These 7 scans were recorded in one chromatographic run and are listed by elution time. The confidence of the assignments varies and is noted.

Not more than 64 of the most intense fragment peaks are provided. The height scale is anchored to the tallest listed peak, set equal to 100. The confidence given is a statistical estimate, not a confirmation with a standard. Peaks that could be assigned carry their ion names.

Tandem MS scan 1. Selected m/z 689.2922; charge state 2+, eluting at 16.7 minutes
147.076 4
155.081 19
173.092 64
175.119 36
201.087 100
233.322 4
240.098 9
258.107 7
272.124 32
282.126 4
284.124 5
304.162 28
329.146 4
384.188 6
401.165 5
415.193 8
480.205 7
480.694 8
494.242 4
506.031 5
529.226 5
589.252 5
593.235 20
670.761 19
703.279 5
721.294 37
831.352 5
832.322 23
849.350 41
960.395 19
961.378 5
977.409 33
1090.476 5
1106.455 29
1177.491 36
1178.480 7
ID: unknown

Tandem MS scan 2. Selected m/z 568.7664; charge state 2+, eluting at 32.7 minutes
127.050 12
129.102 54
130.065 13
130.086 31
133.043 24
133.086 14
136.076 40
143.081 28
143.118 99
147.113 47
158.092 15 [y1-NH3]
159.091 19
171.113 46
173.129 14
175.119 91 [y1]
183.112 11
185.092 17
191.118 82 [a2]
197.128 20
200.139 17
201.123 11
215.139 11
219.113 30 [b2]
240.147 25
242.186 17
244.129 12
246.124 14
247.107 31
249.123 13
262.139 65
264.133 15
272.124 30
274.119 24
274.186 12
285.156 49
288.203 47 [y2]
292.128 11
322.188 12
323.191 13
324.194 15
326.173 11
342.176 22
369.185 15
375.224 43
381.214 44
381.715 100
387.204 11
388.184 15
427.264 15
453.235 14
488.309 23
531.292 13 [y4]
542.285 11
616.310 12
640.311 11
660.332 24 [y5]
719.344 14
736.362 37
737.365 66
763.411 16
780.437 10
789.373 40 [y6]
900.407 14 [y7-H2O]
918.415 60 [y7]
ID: AFEEEQN(deam)LR
Estimated probability: 90%
Lower-ranked matches: AFEEEQ(deam)NLR - 10%
Calculated mass: 1135.5146 Da
Precursor mass error: +3.2 ppm

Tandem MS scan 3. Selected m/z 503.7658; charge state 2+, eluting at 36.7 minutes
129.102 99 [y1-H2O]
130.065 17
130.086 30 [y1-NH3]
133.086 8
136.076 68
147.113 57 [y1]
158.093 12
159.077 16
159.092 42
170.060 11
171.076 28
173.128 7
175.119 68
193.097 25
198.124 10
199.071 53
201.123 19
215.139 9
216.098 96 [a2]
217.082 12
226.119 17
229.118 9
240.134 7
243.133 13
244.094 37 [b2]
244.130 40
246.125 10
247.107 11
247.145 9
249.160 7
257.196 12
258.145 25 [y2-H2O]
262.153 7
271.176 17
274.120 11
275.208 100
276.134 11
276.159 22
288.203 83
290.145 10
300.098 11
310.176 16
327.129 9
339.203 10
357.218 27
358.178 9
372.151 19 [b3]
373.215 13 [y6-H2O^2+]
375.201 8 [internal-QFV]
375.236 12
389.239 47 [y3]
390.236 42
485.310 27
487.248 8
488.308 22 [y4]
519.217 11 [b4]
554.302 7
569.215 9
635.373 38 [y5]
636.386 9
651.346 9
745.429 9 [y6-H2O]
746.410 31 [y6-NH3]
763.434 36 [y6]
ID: (cam)-GEQFVLEK
Estimated probability: 65%
Lower-ranked matches: GE(cam)QFVLEK - 10%

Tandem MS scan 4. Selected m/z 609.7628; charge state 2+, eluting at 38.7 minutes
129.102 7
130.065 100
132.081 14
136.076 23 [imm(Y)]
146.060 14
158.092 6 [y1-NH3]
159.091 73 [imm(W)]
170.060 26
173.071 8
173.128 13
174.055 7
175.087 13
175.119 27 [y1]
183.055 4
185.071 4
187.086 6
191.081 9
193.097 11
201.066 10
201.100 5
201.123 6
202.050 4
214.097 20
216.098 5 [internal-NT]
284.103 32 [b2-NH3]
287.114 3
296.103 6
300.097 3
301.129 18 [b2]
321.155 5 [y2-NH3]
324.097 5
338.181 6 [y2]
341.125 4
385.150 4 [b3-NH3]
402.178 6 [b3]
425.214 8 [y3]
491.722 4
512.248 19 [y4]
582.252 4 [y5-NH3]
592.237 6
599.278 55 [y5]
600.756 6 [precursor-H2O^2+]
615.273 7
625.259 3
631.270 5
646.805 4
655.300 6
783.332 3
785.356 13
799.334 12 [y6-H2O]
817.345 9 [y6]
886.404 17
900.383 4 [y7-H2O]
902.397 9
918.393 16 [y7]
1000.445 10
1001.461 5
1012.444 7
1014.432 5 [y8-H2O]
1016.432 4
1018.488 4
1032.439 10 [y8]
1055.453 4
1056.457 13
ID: WNTW(diox)SSSYR
Estimated probability: 90%
Calculated mass: 1217.5102 Da
Precursor mass error: +0.7 ppm

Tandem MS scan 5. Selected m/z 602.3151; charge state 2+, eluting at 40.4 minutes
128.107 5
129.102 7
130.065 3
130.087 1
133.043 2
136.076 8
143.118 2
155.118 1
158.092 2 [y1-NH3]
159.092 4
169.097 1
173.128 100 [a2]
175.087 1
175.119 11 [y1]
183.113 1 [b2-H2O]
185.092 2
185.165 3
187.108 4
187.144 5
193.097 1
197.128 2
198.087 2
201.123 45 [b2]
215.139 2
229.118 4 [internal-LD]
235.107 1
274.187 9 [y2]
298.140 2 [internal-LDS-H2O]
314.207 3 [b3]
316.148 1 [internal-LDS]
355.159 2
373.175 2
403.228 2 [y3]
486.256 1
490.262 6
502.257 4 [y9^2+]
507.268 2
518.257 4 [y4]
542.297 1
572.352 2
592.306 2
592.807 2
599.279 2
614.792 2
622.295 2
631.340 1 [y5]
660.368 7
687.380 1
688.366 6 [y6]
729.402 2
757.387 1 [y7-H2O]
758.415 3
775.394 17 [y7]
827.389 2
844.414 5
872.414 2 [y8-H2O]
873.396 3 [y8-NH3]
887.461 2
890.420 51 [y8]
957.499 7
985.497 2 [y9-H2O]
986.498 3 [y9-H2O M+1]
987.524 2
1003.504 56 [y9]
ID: TVLDSGIS(fo)EVR
Estimated probability: 80%
Lower-ranked matches: TVLDS(fo)GISEVR - 5%

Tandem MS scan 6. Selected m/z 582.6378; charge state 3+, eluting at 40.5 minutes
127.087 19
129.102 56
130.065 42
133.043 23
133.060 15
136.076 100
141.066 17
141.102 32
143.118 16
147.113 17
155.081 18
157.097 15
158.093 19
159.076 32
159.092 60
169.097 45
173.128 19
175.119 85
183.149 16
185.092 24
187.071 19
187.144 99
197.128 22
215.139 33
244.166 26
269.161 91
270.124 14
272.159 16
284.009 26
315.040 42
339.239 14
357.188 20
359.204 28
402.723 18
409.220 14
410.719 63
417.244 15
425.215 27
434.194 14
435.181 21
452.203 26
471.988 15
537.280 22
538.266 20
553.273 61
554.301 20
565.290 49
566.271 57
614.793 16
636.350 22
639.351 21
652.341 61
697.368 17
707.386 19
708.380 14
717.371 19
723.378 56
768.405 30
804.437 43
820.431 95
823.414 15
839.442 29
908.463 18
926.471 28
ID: unidentified

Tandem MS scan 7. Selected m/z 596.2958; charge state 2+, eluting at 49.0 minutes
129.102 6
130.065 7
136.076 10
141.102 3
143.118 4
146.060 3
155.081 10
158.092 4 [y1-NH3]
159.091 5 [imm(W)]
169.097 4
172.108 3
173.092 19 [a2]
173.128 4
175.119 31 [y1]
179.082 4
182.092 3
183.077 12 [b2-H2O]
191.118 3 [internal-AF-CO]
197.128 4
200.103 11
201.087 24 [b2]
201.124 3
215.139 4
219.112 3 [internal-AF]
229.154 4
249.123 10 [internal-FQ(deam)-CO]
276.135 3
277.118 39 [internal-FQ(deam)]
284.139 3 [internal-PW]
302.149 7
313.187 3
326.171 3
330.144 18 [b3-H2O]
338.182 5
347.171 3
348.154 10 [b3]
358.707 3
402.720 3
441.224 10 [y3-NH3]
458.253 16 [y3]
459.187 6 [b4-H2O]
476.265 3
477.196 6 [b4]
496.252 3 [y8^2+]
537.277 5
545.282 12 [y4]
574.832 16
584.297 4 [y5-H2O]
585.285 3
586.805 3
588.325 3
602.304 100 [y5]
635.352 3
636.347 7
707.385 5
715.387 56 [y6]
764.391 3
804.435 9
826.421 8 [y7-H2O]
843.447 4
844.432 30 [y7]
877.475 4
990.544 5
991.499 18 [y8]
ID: Q(deam)AFQ(deam)IGSPWR
Estimated probability: 99%
Calculated mass: 1190.5720 Da
Precursor mass error: +4.2 ppm

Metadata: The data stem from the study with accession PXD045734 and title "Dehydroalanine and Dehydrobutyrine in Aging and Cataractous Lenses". The sample analysed here came from Homo sapiens. The study quantifies dehydroalanine and dehydrobutyrine modifications on human lens proteins as a function of donor age and age-related nuclear cataract. Lenses from donors of different age groups, with or without cataract, were dissected into regions and fractionated by solubility before label-free proteomics. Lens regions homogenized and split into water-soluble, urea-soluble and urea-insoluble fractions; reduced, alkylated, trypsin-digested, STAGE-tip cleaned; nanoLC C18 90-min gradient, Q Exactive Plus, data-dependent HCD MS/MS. Sample details: material: lens fiber cells; extract: urea-insoluble fraction; lens region: outer nucleus. The proteins had been digested by trypsin. Fragmentation mode: HCD.